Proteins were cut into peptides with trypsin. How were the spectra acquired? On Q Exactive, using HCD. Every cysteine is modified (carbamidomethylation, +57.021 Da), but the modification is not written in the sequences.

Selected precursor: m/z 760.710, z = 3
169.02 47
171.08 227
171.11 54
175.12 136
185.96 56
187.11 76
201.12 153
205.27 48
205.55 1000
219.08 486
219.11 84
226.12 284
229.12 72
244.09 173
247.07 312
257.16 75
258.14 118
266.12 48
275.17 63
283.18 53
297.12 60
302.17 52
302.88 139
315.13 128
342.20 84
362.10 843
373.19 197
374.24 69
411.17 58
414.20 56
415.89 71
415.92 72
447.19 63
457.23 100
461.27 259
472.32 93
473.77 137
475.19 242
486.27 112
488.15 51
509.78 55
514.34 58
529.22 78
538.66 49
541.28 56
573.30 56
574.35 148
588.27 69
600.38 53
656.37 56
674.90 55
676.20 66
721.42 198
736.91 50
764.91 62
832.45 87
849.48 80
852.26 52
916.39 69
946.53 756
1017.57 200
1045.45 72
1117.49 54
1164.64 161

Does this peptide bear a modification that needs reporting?
No, there is none to report.

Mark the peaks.
275.17 is y2 | 374.24 is y3 | 461.27 is y4 | 574.35 is y5 | 721.42 is y6 | 849.48 is y7 | 946.53 is y8 | 473.77 is y8++ | 1017.57 is y9 | 1164.64 is y10 | 247.07 is b2 | 362.10 is b3 | 475.19 is b4 | 588.27 is b5 | 916.39 is b8 | 1045.45 is b9 | 257.16 is y2-H2O | 258.14 is y2-NH3 | 832.45 is y7-NH3 | 219.08 is a2 | 447.19 is a4 | 187.11 is internal-SV | 201.12 is internal-LS | 219.11 is internal-AF | 226.12 is internal-PQ | 229.12 is internal-DL | 244.09 is internal-NE | 297.12 is internal-NEA-H2O | 315.13 is internal-NEA | 342.20 is internal-DLI | 373.19 is internal-PQF | 414.20 is internal-VNEA | 457.23 is internal-DLID | 486.27 is internal-PQFL | 573.30 is internal-PQFLS

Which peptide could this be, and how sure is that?
1) DMDLIDVNEAFAPQFLSVQK - secure

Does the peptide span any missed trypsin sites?
None present.

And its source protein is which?
3-ketoacyl-CoA thiolase, mitochondrial (Acaa2, Q8BWT1), residues 313 to 332.